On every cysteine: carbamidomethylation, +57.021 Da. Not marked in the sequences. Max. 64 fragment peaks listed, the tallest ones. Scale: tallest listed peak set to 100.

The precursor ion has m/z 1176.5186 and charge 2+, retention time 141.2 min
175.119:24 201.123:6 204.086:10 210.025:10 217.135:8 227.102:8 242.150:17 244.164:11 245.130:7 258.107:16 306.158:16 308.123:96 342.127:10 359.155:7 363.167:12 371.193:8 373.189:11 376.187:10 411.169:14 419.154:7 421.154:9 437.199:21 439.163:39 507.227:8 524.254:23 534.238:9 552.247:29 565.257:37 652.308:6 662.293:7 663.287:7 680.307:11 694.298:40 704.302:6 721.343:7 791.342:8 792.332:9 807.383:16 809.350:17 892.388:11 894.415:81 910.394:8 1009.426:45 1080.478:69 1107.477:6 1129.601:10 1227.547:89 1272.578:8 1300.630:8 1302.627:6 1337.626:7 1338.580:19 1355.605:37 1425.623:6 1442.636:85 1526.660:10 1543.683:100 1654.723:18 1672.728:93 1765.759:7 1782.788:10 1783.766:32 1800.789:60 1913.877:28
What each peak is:
y1	175.119
y2	306.158
y3	437.199
y4	565.257
y5	694.298
y6	807.383
y7	894.415
y9	1080.478
y10	1227.547
y11	1355.605
y12	1442.636
y13	1543.683
y14	1672.728
y15	1800.789
y16	1913.877
b3	308.123
b4	439.163
b5	552.247
b6	680.307
b7	809.350
b8	910.394
y11-NH3	1338.580
y12-NH3	1425.623
y13-NH3	1526.660
y14-H2O	1654.723
y15-H2O	1782.788
y15-NH3	1783.766
b4-H2O	421.154
b5-H2O	534.238
b6-H2O	662.293
b7-H2O	791.342
b8-H2O	892.388
b10-H2O	1107.477
a4	411.169
a5	524.254
a6	652.308
internal-SI	201.123
internal-ML-CO	217.135
internal-LQ	242.150
internal-ML	245.130
internal-QE	258.107
internal-QET	359.155
internal-SQF	363.167
internal-LQE	371.193
internal-MLQ	373.189
Candidate peptides:
* SGYMLQETSQFADSIEQMMR: 0.99
Modifications: none; Calculated mass: 2351.0232 Da; Mass error: -0.2 ppm; Explained intensity: 87%; Bonds covered: 16 of 19; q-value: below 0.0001; Protein match: Heat shock protein 83 (Gp93, Q9VAY2); Protein positions: 722-741; Protein's organism: Drosophila melanogaster; Residues whose order the peaks leave open: S1-Y3, A12-D13

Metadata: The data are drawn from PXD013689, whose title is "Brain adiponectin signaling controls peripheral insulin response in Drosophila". The specimen is from Drosophila melanogaster. Recorded for this sample: material: whole larvae lysate; extract: anti-Myc immunoprecipitation. Digestion protease: trypsin. Analysis was carried out on Q Exactive.